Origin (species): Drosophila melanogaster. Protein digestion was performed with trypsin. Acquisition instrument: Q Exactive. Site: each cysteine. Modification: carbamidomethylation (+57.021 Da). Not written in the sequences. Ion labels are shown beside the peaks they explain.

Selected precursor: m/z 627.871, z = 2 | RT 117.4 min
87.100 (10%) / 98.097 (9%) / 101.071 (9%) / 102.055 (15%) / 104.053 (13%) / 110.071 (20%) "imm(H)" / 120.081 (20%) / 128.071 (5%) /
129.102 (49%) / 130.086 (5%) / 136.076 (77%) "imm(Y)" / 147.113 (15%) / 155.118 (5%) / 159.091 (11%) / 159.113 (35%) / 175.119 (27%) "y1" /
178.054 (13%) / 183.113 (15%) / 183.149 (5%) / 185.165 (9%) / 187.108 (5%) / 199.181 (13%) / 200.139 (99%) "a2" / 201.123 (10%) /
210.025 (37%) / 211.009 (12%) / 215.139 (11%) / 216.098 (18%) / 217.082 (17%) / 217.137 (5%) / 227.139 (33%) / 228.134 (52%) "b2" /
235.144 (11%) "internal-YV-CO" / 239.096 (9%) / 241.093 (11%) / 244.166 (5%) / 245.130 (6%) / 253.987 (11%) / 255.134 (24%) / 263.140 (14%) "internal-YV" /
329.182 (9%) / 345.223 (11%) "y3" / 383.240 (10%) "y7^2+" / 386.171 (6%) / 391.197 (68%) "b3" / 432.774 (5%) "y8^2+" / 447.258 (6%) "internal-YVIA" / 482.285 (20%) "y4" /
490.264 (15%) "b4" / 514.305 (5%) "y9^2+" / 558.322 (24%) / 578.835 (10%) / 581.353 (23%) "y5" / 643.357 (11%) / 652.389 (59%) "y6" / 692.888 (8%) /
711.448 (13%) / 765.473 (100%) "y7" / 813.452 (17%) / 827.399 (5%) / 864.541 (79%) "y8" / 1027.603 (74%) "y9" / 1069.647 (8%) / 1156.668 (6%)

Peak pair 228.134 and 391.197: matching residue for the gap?
Delta = 163.063; match: tyrosine (Y) (residue mass 163.063).

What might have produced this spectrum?
NLYVIAVHGIR
Posterior probability: 99%

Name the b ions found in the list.
b2, b3 and b4.

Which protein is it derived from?
Large ribosomal subunit protein uL14 (RpL23, P48159), residues 36 to 46 (not unique: other genes encoding it, 1).

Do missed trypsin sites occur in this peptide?
No, none.